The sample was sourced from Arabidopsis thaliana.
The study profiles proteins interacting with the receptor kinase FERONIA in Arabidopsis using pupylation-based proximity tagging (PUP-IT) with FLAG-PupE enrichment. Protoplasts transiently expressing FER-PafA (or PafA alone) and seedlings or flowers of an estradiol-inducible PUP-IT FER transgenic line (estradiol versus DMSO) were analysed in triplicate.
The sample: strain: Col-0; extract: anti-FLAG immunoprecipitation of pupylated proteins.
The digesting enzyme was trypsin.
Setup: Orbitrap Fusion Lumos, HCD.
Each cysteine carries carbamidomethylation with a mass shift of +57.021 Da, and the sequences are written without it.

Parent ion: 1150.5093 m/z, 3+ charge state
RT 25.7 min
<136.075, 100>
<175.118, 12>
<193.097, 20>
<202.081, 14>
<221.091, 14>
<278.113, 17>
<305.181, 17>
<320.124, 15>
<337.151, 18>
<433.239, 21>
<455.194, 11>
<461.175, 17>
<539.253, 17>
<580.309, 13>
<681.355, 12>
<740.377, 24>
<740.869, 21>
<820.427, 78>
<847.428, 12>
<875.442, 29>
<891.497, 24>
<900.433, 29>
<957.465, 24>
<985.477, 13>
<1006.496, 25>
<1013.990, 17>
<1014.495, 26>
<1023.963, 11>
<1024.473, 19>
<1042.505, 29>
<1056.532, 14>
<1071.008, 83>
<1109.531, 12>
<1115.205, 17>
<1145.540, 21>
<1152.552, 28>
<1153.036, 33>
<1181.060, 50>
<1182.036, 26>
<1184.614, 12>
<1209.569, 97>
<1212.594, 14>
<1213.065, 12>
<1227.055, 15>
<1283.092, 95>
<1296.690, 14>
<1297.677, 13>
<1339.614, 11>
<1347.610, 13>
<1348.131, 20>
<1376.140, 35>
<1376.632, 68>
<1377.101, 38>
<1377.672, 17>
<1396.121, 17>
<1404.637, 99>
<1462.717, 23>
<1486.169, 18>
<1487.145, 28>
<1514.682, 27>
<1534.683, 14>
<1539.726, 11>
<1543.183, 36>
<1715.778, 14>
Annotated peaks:
m/z 175.118: y1 +R
m/z 539.253: y5
m/z 820.427: y8 +PAL
m/z 1006.496: y10 +GE
m/z 740.377: y14^2+
m/z 875.442: y18^2+
m/z 985.477: y20^2+ +GY
m/z 1013.990: y21^2+ +G
m/z 1042.505: y22^2+ +G
m/z 1071.008: y23^2+ +G
m/z 1152.552: y24^2+ +Y
m/z 1181.060: y25^2+ +G
m/z 1209.569: y26^2+ +G
m/z 1283.092: y27^2+ +F
m/z 1347.610: y28^2+ +E
m/z 1376.140: y29^2+ +G
m/z 1404.637: y30^2+ +G
m/z 1486.169: y31^2+ +Y
m/z 1514.682: y32^2+ +G
m/z 1543.183: y33^2+ +G
m/z 202.081: b3 +SGG
m/z 1462.717: y14-NH3
m/z 1396.121: y30-NH3^2+
m/z 1534.683: y33-NH3^2+
m/z 461.175: b6-H2O
m/z 193.097: internal GY-CO
m/z 221.091: internal GY
m/z 278.113: internal GGY
m/z 136.075: imm. Y
m/z 1014.495: y21^2+ M+1
m/z 1376.632: y29^2+ M+1
Proposed peptide: SGGYGGYGGEFGGYGGGGYGGGVGPYRGEPALGYSGR - confident
Mods: none
Molecular formula: C153H209N43O50
Matched intensity: 66%
Backbone bonds with an ion: 21 of 36
Order taken from the database: S1-G3, G18-Y19, G20-V23, G24-R27, G28-E29, P30-L32, G33-G36